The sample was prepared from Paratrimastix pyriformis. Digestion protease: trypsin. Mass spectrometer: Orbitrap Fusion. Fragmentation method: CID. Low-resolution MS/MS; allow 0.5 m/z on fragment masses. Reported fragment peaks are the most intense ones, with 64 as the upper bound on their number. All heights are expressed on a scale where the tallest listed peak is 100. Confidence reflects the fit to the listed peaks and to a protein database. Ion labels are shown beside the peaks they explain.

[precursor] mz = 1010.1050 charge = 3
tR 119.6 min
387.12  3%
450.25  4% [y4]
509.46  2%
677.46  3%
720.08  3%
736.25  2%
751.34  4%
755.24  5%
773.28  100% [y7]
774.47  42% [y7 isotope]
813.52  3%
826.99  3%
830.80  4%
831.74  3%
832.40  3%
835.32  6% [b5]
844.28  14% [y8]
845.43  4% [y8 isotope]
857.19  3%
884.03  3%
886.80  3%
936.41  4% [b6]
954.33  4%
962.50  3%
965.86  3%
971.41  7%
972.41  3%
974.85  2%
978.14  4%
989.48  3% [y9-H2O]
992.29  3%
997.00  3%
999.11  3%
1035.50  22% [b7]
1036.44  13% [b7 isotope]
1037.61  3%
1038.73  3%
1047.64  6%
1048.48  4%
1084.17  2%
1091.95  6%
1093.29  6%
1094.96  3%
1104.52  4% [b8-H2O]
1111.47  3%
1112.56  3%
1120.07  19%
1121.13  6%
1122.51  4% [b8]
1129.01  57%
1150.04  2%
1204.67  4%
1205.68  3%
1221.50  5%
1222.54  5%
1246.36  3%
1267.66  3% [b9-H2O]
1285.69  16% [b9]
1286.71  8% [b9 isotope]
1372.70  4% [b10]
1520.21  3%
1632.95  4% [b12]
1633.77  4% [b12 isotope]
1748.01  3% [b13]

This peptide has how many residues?
24 amino acid residues.

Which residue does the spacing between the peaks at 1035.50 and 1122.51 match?
The gap is 87.01, which matches serine (S), residue mass 87.03.

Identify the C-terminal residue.
Arginine, written R.

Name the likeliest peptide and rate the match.
[+229.1629]-C[+57.0215]NTDDTVSYSFLDNC[+57.0215]YAPPEGMSR (prob. 99%)

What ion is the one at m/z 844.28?
The ion y8 gives the peak at m/z 844.28; it corresponds to the last 8 residues (APPEGMSR), charge 1+.

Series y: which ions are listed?
y4, y7 and y8.